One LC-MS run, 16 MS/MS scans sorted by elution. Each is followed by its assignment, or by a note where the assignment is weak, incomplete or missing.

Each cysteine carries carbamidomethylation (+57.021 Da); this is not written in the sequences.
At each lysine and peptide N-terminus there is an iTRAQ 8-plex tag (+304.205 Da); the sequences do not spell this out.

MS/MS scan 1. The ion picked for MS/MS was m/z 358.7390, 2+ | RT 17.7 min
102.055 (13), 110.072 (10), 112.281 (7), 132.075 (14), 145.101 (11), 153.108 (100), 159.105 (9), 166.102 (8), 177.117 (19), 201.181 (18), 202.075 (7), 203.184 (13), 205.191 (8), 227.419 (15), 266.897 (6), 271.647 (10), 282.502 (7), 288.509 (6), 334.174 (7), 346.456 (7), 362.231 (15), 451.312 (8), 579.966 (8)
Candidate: unknown
Measured neutral mass: 715.463 Da

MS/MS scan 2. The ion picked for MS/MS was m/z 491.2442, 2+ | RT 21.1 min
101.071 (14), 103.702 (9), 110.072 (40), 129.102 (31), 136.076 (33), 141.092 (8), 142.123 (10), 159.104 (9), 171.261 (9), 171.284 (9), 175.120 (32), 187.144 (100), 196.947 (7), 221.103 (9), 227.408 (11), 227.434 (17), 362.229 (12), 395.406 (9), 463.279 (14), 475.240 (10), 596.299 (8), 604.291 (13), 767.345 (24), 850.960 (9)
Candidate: unknown
Measured neutral mass: 980.474 Da

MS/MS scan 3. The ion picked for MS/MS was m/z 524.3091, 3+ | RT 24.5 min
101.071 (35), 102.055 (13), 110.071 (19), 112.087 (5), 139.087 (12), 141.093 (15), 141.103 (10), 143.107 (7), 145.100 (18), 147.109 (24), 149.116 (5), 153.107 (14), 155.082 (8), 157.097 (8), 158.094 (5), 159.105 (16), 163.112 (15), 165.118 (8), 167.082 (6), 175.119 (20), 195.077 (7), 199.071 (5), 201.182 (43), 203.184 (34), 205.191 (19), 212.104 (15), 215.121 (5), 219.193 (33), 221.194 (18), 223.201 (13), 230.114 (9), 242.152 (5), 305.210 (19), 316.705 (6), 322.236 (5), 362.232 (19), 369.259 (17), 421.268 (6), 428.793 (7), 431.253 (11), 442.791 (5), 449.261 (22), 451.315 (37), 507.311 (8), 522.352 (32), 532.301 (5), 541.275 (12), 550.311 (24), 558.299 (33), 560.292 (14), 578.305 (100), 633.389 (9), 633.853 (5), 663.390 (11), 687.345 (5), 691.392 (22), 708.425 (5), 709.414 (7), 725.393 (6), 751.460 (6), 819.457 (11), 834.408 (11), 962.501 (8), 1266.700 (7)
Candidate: GSELQTQAK selected as M+1
Reliability: very likely
PTMs: only the fixed ones; Chemical formula: C53[13C]14H116N18[15N]2O22; Calculated mass: 1568.8983 Da; Bonds covered: 7 of 8; Measured neutral mass: 1569.905 Da (M+1 peak)
Marked peaks: 101.07 is immonium Q, 102.06 is immonium E, 305.21 is cleaved tag, 362.23 is b1, 421.27 is a2, 431.25 is b2-H2O, 449.26 is b2, 451.32 is y1, 522.35 is y2, 550.31 is a3, 560.29 is b3-H2O, 578.31 is b3, 633.39 is y3-NH3, 663.39 is a4, 691.39 is b4, 751.46 is y4, 819.46 is b5

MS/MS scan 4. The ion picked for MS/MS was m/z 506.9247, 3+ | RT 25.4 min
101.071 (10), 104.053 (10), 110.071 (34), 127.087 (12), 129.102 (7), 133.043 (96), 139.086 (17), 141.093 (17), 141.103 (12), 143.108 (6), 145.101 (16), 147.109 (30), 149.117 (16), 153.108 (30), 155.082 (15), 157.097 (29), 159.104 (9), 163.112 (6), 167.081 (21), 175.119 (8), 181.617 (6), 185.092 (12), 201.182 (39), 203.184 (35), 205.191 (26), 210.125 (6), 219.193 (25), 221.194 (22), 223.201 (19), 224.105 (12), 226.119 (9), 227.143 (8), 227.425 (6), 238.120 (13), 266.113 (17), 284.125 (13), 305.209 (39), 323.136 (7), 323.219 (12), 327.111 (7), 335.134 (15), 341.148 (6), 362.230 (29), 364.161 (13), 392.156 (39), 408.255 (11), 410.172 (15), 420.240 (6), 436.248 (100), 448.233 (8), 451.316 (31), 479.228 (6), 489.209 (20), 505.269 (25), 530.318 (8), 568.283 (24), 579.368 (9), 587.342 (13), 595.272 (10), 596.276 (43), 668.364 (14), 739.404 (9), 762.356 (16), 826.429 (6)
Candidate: MCPSACGK
Reliability: very likely
PTMs: only the fixed ones; Chemical formula: C48[13C]14H107N17[15N]2O18S3; Calculated mass: 1517.7614 Da; Precursor error: -6.0 ppm; Bonds covered: 6 of 7; Measured neutral mass: 1517.752 Da
Marked peaks: 104.05 is immonium M, 133.04 is immonium C(cam), 305.21 is cleaved tag, 408.26 is a1, 436.25 is b1, 451.32 is y1, 568.28 is a2, 596.28 is b2, 668.36 is y3, 739.40 is y4, 762.36 is b4-H2O, 826.43 is y5

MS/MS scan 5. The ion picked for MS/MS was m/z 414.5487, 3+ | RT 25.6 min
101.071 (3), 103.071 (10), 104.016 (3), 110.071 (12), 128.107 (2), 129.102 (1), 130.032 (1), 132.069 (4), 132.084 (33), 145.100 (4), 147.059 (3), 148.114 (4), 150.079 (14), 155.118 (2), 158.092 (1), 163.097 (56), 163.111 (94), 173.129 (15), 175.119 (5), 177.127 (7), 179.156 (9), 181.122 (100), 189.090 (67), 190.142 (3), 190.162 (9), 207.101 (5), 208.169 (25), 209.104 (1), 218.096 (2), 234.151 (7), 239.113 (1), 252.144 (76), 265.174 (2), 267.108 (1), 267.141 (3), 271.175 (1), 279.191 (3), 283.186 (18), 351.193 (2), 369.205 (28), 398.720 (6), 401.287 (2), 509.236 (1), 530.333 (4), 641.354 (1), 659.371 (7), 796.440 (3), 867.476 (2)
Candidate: unidentified
Measured neutral mass: 1240.624 Da

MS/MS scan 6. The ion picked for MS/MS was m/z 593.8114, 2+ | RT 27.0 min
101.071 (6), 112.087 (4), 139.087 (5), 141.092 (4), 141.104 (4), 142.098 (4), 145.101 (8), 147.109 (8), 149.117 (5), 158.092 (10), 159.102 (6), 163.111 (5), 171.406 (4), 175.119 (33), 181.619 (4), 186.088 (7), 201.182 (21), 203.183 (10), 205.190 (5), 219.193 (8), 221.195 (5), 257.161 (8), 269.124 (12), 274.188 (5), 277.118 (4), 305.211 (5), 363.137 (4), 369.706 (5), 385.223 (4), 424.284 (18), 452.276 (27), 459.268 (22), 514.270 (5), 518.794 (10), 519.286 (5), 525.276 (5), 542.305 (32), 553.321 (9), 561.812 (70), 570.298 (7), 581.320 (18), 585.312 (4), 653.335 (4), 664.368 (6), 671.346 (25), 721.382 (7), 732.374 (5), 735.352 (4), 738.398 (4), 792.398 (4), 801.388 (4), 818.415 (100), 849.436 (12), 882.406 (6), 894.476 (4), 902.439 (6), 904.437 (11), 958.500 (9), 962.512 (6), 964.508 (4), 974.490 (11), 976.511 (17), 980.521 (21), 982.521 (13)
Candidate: FEM(ox)GQVR
Reliability: likely
Measured neutral mass: 1185.608 Da
Marked peaks: 101.07 is immonium Q, 112.09 is immonium R-NH3, 158.09 is y1-NH3, 175.12 is y1, 257.16 is y2-NH3, 274.19 is y2, 305.21 is cleaved tag, 385.22 is y3-NH3, 424.28 is a1, 452.28 is b1, 459.27 is y4, 542.31 is y5-CH4SO, 553.32 is a2, 561.81 is precursor-CH4SO²⁺, 581.32 is b2, 671.35 is y6-CH4SO, 721.38 is b4-CH4SO, 735.35 is y6

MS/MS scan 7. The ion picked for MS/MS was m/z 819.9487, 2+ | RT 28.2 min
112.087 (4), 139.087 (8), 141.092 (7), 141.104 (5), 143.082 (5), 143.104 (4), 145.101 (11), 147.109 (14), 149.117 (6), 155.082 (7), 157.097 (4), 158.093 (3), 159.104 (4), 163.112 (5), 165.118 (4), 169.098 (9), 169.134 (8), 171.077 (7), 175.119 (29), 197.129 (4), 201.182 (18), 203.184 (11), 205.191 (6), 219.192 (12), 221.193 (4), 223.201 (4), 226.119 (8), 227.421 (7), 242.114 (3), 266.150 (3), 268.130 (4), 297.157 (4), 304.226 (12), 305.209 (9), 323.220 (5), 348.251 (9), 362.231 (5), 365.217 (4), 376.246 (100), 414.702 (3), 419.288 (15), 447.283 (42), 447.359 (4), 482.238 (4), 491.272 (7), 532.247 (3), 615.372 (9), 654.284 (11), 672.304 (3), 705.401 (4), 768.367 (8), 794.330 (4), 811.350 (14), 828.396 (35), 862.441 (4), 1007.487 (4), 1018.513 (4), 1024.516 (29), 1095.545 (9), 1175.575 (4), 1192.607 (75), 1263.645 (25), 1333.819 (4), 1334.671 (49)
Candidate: AAPAPVPGAAGGAGDR
Reliability: likely
Measured neutral mass: 1637.883 Da
Marked peaks: 112.09 is immonium R-NH3, 141.10 is internal AP-CO, 143.08 is internal AA, 155.08 is internal PG, 158.09 is y1-NH3, 169.10 is internal AP, 169.13 is internal PV-CO, 175.12 is y1, 197.13 is internal PV, 226.12 is internal PGA, 266.15 is internal PAP, 297.16 is internal PGAA, 348.25 is a1, 365.22 is internal PAPV, 376.25 is b1, 414.70 is y10²⁺, 419.29 is a2, 447.28 is b2, 532.25 is y6, 615.37 is b4, 828.40 is y10, 1007.49 is y12-NH3, 1024.52 is y12, 1095.55 is y13, 1175.58 is y14-NH3, 1192.61 is y14, 1263.65 is y15

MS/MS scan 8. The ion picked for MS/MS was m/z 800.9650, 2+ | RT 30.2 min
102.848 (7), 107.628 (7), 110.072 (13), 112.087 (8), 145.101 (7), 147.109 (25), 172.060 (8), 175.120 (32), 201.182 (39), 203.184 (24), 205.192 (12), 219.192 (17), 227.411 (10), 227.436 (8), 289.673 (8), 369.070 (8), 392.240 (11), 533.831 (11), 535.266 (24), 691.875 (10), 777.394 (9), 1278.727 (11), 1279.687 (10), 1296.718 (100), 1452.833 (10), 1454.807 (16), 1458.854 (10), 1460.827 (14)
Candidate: no confident match
Measured neutral mass: 1599.915 Da

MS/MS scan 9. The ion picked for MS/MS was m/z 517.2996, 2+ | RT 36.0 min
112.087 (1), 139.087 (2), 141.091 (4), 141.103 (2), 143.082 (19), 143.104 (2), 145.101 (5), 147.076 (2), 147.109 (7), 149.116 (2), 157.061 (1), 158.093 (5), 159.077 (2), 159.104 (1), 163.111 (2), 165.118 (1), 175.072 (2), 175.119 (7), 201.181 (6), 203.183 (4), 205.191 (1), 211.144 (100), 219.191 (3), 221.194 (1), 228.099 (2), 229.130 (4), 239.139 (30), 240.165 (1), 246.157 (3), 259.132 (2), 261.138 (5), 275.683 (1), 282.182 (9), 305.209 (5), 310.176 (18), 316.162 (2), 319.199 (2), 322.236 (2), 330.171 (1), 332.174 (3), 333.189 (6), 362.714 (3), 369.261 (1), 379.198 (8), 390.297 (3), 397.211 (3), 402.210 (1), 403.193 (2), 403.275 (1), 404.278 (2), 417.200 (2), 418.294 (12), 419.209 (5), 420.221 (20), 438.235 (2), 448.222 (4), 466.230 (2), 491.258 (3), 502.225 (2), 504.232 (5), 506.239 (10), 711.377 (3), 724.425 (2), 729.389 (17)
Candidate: unassigned
Measured neutral mass: 1032.585 Da

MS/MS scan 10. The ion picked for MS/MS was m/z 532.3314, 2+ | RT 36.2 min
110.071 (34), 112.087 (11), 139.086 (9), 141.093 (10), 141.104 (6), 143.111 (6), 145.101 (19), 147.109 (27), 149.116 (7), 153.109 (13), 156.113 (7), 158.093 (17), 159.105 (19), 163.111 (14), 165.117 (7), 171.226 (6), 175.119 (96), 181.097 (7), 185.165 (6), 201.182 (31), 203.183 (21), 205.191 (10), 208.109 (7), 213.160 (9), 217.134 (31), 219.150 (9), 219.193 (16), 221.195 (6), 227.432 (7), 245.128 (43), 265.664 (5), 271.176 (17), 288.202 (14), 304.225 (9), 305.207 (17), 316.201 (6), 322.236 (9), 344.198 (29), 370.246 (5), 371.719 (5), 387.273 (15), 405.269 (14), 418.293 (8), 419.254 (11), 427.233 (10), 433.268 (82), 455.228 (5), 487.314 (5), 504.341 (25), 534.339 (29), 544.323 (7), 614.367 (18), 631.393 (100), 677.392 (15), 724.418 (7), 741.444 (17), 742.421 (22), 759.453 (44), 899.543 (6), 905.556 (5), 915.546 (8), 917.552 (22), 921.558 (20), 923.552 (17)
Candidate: unassigned
Measured neutral mass: 1062.648 Da

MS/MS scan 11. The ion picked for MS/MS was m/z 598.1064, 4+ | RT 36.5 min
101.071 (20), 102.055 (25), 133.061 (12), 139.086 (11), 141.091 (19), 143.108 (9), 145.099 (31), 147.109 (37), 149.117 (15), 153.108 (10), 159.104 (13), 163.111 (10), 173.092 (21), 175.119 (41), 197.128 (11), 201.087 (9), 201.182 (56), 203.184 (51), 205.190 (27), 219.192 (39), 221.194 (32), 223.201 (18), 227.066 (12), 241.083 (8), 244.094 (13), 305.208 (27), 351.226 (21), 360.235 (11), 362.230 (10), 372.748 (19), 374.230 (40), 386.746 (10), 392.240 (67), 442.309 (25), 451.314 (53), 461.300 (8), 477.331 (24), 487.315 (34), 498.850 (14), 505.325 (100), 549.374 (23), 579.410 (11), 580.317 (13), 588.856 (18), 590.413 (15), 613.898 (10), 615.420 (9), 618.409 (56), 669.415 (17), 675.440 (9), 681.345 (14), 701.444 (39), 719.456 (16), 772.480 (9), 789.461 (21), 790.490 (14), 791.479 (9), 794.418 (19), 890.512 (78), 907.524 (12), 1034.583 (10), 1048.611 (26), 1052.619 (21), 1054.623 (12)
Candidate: none found
Measured neutral mass: 2388.396 Da

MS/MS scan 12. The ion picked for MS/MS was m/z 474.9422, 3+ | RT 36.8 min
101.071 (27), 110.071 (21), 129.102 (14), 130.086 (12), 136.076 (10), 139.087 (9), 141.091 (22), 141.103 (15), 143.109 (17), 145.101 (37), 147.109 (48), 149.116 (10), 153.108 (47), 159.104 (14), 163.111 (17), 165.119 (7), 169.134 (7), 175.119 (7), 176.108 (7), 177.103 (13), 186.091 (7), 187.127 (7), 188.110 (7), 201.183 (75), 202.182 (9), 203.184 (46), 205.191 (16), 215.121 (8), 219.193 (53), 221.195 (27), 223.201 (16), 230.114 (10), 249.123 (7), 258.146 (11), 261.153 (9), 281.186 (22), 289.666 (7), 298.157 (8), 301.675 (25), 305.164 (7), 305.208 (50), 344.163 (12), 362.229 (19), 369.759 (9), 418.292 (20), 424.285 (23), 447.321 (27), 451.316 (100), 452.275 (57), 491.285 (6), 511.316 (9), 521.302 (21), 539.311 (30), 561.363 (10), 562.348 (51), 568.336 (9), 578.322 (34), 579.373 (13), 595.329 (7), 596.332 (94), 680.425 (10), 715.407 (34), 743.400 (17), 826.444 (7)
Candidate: FSGFTQK
Reliability: very likely
PTMs: only the fixed ones; Chemical formula: C52[13C]14H103N15[15N]2O17; Calculated mass: 1421.8128 Da; Precursor error: -5.7 ppm; Bonds covered: 6 of 6; Measured neutral mass: 1421.805 Da
Marked peaks: 101.07 is immonium Q, 424.29 is a1, 451.32 is y1, 452.28 is b1, 511.32 is a2, 521.30 is b2-H2O, 539.31 is b2, 561.36 is y2-H2O, 562.35 is y2-NH3, 568.34 is a3, 578.32 is b3-H2O, 579.37 is y2, 596.33 is b3, 680.43 is y3, 715.41 is a4, 743.40 is b4, 826.44 is b5-H2O

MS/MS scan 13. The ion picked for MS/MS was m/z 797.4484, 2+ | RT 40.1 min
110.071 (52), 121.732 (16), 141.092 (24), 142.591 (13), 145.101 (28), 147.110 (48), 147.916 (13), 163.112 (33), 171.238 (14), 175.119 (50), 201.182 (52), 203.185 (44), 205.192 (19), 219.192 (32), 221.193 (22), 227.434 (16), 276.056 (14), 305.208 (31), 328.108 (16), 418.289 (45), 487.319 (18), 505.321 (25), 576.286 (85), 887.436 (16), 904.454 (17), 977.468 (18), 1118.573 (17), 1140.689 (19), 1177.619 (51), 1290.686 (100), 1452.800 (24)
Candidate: no confident match
Measured neutral mass: 1592.882 Da

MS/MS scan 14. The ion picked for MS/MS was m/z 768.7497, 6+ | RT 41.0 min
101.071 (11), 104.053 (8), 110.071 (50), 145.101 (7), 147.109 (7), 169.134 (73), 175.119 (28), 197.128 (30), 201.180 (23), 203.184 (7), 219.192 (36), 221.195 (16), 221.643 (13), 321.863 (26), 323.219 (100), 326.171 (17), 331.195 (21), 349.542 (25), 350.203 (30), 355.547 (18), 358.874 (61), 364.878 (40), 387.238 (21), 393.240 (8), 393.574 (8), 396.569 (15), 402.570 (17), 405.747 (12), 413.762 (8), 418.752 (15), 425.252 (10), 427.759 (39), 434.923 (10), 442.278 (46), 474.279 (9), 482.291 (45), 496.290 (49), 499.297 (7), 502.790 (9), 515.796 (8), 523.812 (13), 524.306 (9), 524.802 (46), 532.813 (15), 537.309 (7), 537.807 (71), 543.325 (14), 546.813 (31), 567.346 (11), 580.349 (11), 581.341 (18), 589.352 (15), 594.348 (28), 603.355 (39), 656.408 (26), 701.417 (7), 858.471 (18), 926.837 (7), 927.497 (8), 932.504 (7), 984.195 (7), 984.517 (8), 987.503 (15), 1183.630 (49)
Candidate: no peptide assigned
Measured neutral mass: 4606.455 Da

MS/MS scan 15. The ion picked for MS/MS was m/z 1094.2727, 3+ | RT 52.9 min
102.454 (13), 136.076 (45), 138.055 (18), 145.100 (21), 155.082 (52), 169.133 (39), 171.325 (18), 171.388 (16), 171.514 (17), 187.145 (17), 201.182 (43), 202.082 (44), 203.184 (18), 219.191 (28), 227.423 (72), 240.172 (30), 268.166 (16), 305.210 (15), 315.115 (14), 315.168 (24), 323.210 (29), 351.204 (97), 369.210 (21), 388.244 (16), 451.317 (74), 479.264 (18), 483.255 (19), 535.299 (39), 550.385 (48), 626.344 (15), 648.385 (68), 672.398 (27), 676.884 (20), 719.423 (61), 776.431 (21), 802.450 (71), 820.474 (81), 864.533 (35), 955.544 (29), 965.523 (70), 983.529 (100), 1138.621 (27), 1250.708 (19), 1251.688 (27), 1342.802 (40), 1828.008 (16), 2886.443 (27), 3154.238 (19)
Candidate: TELATYPGITISNICPGPVQSNIVK
Reliability: very likely
PTMs: only the fixed ones; Chemical formula: C132[13C]14H242N36[15N]2O44S; Calculated mass: 3279.7998 Da; Precursor error: -1.1 ppm; Bonds covered: 11 of 24; Measured neutral mass: 3279.796 Da
Marked peaks: 136.08 is immonium Y, 155.08 is internal PG, 202.08 is internal SN, 268.17 is internal PGI, 305.21 is cleaved tag, 315.17 is internal ISN, 351.20 is internal PGPV, 369.21 is internal PGIT, 451.32 is y1, 535.30 is b2, 550.39 is y2, 648.39 is b3, 719.42 is b4, 802.45 is b5-H2O, 820.47 is b5, 864.53 is y5, 965.52 is y15²⁺, 983.53 is b6, 1250.71 is b9, 1342.80 is y10

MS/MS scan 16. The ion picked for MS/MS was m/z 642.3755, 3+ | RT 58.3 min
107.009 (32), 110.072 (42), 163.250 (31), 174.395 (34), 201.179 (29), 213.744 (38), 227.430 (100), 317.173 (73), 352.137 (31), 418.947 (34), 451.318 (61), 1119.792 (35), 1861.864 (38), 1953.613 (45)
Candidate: no peptide assigned
Measured neutral mass: 1924.105 Da

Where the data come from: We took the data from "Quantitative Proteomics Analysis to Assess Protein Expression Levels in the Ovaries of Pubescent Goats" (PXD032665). In terms of species, the sample is from Capra hircus. The study compares ovarian protein abundance between prepubertal and pubertal goats of an indigenous breed to find proteins linked to puberty onset. Left ovaries from three prepubertal and three pubertal goats were labelled with iTRAQ, pooled and analysed together by LC-MS/MS. Recorded for this sample: strain: Anhui white goat; material: ovary; itraq mix: prepubertal and pubertal ovaries. The protease here was trypsin. Measurements were performed with Q Exactive HF as the instrument.